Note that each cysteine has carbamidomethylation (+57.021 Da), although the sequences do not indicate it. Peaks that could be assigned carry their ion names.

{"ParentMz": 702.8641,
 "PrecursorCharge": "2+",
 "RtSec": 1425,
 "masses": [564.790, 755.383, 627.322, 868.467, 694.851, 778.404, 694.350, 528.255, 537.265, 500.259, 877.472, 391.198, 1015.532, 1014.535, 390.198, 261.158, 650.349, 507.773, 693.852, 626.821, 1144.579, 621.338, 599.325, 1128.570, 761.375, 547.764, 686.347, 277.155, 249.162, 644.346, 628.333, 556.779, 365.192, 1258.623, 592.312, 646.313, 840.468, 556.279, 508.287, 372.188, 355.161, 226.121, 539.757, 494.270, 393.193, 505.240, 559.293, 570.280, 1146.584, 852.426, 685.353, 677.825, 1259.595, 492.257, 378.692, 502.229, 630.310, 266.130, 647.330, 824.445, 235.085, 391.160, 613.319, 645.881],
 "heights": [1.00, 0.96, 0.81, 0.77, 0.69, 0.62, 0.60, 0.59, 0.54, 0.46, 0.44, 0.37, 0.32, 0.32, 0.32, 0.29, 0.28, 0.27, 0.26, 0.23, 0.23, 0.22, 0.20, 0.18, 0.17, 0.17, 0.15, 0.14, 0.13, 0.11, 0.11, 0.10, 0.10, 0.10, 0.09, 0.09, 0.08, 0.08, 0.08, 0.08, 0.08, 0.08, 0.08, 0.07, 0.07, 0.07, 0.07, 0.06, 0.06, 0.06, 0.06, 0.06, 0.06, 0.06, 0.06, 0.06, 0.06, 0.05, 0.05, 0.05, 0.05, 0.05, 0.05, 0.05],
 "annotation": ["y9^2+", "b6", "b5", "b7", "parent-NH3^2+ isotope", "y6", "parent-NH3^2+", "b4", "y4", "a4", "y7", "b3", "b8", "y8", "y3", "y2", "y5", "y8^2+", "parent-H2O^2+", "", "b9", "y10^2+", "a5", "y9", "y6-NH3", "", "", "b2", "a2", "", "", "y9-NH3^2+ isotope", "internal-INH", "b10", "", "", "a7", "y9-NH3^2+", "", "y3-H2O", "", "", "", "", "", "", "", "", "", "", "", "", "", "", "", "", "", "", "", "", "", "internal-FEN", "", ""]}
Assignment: YINHVQIFENK
Assignment confidence: 0.99
Formula: C65H97N17O18
Theoretical neutral mass: 1403.7197 Da
Error: -4.3 ppm
Explained intensity: 83%
Cleavages seen: 10 of 10
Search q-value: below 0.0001

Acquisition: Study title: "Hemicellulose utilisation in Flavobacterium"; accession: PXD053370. The sample analysed here came from Flavobacterium sp. F52. Sample details: strain: DSM2064 (UW101); material: whole cells; medium: minimal A medium with xyloglucan. Peptides were produced with trypsin as the protease. Instrument | Orbitrap Fusion.